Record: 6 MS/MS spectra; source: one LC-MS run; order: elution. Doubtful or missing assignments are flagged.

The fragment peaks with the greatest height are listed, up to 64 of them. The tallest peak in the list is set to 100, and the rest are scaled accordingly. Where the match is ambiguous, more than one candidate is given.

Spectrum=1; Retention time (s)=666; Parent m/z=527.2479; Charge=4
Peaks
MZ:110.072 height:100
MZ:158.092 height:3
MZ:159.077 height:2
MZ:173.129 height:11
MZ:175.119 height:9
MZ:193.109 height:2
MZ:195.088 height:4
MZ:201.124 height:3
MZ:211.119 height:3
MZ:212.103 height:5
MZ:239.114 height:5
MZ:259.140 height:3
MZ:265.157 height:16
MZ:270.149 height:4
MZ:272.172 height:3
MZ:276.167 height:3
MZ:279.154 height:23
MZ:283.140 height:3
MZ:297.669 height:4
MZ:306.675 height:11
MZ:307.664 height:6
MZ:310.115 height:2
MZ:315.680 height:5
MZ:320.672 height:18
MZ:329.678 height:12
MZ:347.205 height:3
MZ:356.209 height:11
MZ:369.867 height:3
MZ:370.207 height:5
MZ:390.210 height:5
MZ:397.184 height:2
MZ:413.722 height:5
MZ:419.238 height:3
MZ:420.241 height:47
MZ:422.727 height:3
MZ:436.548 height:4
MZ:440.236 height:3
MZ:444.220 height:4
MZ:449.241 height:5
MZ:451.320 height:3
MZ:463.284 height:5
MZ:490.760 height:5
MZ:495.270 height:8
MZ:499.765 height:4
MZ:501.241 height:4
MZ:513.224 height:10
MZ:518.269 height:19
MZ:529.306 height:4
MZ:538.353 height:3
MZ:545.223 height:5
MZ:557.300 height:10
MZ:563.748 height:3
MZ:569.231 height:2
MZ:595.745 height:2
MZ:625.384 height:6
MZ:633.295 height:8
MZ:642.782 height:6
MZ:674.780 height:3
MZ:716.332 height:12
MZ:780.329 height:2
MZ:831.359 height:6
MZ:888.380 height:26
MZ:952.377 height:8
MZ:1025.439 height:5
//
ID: [+304.2071]-DHTVSATHGDM[+15.9949]DQNTR via the M+1 peak
Est. probability: 0.99
Molecular formula: C77[13C]7H134N26[15N]2O33S; Matched intensity: 78%; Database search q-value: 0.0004
Ions assigned:
175.119 → y(1) +R
276.167 → y(2) +T
390.210 → y(3) +N
518.269 → y(4) +Q
633.295 → y(5) +D
780.329 → y(6) +M[+15.9949]
952.377 → y(8) +GD
545.223 → y(9)++ +H
595.745 → y(10)++ +T
674.780 → y(12)++ +SA
420.241 → b(1) +[+304.2071]-D
557.300 → b(2) +H
279.154 → b(2)++
329.678 → b(3)++ +T
422.727 → b(5)++ +VS
158.092 → y(1)-NH3
259.140 → y(2)-NH3
501.241 → y(4)-NH3
716.332 → y(6)-CH4SO
831.359 → y(7)-CH4SO
888.380 → y(8)-CH4SO
1025.439 → y(9)-CH4SO
513.224 → y(9)-CH4SO++
563.748 → y(10)-CH4SO++
642.782 → y(12)-CH4SO++
270.149 → b(2)-H2O++
320.672 → b(3)-H2O++
370.207 → b(4)-H2O++
413.722 → b(5)-H2O++
449.241 → b(6)-H2O++
499.765 → b(7)-H2O++
529.306 → a(2)
159.077 → int(SA)
173.129 → int(TV-CO)
195.088 → int(HG)
201.124 → int(TV)
211.119 → int(HT-CO)
239.114 → int(HT)
310.115 → int(HGD)
397.184 → int(SATH)
110.072 → imm(H)

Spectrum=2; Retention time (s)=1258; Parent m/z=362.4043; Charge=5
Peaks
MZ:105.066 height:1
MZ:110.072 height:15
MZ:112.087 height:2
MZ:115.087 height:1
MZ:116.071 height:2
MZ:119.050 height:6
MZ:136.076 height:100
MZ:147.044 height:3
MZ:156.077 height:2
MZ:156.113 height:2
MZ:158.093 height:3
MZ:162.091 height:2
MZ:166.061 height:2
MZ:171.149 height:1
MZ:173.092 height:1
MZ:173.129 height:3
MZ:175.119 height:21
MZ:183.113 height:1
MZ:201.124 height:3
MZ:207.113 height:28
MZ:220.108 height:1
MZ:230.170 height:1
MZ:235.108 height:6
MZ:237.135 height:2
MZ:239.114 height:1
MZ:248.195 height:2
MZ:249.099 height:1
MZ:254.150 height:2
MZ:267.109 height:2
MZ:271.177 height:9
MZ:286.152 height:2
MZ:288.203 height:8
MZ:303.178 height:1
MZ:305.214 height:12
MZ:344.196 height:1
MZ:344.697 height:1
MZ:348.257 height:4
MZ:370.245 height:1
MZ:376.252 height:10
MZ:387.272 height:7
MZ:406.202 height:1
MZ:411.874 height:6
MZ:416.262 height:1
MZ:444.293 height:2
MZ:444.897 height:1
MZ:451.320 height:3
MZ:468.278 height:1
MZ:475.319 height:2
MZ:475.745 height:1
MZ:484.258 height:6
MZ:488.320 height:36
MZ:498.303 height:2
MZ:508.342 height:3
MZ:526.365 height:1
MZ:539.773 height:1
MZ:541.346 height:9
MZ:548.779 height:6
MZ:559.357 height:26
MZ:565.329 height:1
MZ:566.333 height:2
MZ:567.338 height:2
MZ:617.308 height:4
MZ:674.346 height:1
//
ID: [+304.2071]-AVVHEHREELQR via the M+1 peak
Est. probability: 0.99
Molecular formula: C71[13C]7H128N24[15N]2O23; Matched intensity: 25%; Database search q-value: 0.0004
Ions assigned:
175.119 → y(1) +R
303.178 → y(2) +Q
416.262 → y(3) +L
674.346 → y(5) +EE
484.258 → y(7)++ +HR
548.779 → y(8)++ +E
617.308 → y(9)++ +H
411.874 → y(9)+++
444.897 → y(10)+++ +V
376.252 → b(1) +[+304.2071]-A
475.319 → b(2) +V
158.093 → y(1)-NH3
286.152 → y(2)-NH3
475.745 → y(7)-NH3++
539.773 → y(8)-H2O++
348.257 → a(1)
110.072 → imm(H)
112.087 → imm(R-NH3)
305.214 → whole tag

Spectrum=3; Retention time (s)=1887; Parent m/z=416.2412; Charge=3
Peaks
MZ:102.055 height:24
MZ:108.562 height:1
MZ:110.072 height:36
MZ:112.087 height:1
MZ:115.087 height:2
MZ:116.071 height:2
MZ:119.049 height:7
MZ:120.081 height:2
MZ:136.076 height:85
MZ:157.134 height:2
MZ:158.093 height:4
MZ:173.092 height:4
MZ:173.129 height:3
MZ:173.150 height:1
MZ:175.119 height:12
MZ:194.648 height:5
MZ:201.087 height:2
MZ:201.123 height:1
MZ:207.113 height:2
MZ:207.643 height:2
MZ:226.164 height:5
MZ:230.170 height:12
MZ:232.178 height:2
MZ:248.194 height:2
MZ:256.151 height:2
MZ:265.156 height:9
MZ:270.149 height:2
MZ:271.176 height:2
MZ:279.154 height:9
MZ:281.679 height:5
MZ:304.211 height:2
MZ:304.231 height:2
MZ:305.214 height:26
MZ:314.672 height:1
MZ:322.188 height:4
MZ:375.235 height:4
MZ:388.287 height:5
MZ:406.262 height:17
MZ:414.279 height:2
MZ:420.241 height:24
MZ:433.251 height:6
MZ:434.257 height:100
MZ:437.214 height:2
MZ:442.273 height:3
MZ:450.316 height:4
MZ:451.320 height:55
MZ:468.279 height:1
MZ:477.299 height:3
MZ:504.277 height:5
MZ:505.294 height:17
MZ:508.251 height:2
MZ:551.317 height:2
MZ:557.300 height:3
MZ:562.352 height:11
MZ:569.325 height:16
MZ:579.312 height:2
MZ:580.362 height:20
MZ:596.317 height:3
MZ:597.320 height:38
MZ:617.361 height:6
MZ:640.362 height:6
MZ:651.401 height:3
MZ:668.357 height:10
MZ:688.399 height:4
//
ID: [+304.2071]-DHALESIR via the M+2 peak
Est. probability: 0.70
Ions assigned:
175.119 → y(1) +R
375.235 → y(3) +SI
504.277 → y(4) +E
617.361 → y(5) +L
688.399 → y(6) +A
420.241 → b(1) +[+304.2071]-D
557.300 → b(2) +H
279.154 → b(2)++
314.672 → b(3)++ +A
158.093 → y(1)-NH3
271.176 → y(2)-NH3
270.149 → b(2)-H2O++
102.055 → imm(E)
110.072 → imm(H)
112.087 → imm(R-NH3)
305.214 → whole tag

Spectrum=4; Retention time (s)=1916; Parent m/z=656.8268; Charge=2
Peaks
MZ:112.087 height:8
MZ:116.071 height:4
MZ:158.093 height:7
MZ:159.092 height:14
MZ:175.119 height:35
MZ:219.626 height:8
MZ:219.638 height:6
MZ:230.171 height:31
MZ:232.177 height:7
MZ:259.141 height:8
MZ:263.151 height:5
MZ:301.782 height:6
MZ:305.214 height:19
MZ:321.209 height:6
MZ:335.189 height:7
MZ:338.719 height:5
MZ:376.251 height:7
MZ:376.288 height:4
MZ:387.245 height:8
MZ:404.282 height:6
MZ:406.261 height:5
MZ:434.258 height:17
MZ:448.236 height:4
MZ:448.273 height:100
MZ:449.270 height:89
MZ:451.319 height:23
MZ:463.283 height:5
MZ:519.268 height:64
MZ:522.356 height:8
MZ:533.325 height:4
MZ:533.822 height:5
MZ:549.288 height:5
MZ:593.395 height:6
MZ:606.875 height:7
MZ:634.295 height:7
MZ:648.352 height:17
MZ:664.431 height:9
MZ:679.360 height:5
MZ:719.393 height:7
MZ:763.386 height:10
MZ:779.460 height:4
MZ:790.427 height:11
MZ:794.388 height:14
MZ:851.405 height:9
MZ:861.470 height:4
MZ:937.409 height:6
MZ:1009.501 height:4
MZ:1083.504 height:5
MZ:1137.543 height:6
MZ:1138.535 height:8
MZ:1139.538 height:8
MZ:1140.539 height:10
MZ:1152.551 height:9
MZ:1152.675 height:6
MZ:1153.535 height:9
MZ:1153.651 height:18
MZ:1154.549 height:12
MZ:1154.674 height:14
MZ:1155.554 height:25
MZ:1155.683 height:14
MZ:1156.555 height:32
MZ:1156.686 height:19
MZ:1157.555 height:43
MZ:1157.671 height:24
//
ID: [+304.2071]-ASSEN[+0.9840]GWTR
Est. probability: 0.99
Molecular formula: C49[13C]7H86N14[15N]2O20; Matched intensity: 26%; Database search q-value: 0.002
Ions assigned:
175.119 → y(1) +R
519.268 → y(4) +GWT
634.295 → y(5) +N[+0.9840]
937.409 → y(8) +SSE
376.251 → b(1) +[+304.2071]-A
463.283 → b(2) +S
679.360 → b(4) +SE
794.388 → b(5) +N[+0.9840]
851.405 → b(6) +G
1138.535 → b(8) +WT
158.093 → y(1)-NH3
259.141 → y(2)-NH3
112.087 → imm(R-NH3)
159.092 → imm(W)
305.214 → whole tag
1139.538 → b(8) iso1
1140.539 → b(8) iso2

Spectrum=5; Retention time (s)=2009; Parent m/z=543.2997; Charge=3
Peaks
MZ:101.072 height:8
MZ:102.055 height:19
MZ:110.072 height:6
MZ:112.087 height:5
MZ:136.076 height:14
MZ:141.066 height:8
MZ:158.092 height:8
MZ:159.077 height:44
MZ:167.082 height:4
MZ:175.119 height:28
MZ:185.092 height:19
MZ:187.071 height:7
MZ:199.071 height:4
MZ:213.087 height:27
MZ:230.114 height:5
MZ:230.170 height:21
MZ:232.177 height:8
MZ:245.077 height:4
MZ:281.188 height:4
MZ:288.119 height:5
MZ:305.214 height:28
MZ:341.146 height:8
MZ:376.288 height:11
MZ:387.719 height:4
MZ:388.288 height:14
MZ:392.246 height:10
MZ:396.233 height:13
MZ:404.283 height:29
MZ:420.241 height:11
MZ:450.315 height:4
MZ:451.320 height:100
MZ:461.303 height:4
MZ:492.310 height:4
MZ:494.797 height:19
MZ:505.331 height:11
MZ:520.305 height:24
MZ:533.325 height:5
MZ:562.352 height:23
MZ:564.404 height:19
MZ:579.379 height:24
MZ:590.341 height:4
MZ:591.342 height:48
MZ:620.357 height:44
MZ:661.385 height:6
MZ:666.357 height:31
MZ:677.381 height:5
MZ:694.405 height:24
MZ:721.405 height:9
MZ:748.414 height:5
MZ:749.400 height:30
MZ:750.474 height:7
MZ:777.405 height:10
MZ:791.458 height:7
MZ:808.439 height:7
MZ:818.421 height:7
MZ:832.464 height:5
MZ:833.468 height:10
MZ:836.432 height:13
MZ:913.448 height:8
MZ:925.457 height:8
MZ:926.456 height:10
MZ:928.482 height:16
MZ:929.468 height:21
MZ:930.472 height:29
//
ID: [+304.2071]-VTDESPDQK[+304.2071] via the M+1 peak
Est. probability: 0.99
Molecular formula: C57[13C]14H117N13[15N]4O25; Matched intensity: 43%; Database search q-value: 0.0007
Ions assigned:
451.320 → y(1) +K[+304.2071]
579.379 → y(2) +Q
694.405 → y(3) +D
791.458 → y(4) +P
396.233 → y(4)++
404.283 → b(1) +[+304.2071]-V
505.331 → b(2) +T
620.357 → b(3) +D
749.400 → b(4) +E
836.432 → b(5) +S
562.352 → y(2)-NH3
677.381 → y(3)-NH3
387.719 → y(4)-NH3++
818.421 → b(5)-H2O
376.288 → a(1)
721.405 → a(4)
808.439 → a(5)
341.146 → int(PDQ)
101.072 → imm(Q)
102.055 → imm(E)
305.214 → whole tag

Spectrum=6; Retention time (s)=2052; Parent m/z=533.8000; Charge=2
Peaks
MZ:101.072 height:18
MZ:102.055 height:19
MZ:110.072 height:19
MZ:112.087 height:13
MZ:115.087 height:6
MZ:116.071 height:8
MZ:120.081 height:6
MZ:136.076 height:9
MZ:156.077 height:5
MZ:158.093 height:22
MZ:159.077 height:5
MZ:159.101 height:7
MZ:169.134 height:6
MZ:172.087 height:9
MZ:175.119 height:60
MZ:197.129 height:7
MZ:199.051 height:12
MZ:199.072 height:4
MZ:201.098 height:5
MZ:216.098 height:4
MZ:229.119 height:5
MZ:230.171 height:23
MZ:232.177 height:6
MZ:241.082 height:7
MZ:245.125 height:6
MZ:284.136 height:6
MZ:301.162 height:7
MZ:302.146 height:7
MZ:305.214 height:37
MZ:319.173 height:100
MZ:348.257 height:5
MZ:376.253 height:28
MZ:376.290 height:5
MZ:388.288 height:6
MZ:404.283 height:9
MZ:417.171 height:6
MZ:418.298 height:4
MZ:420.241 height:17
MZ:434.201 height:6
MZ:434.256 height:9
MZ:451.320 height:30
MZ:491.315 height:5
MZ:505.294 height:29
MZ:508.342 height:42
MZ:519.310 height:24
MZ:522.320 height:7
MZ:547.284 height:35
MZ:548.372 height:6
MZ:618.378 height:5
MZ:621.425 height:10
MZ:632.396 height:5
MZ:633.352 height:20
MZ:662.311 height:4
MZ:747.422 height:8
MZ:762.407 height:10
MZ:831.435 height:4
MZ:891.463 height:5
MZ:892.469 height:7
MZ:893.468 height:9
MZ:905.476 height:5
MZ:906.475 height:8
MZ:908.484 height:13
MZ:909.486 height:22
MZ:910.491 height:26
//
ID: [+304.2071]-VDLDGSR via the M+1 peak
Est. probability: 0.98
Molecular formula: C38[13C]7H77N11[15N]2O16; Matched intensity: 41%; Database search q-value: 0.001
Ions assigned:
175.119 → y(1) +R
319.173 → y(3) +GS
434.201 → y(4) +D
547.284 → y(5) +L
662.311 → y(6) +D
404.283 → b(1) +[+304.2071]-V
519.310 → b(2) +D
632.396 → b(3) +L
747.422 → b(4) +D
158.093 → y(1)-NH3
245.125 → y(2)-NH3
301.162 → y(3)-H2O
302.146 → y(3)-NH3
417.171 → y(4)-NH3
376.290 → a(1)
491.315 → a(2)
112.087 → imm(R-NH3)
305.214 → whole tag

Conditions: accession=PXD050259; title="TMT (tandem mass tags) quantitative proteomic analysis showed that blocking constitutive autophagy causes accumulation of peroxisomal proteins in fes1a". The sample was sourced from Arabidopsis thaliana. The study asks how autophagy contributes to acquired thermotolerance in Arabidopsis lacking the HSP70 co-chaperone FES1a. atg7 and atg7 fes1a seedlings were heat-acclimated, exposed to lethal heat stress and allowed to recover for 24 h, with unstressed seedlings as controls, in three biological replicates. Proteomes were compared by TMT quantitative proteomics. The sample: material: seedlings; medium: MS solid medium. Digestion: trypsin. Acquired on Q Exactive HF with HCD.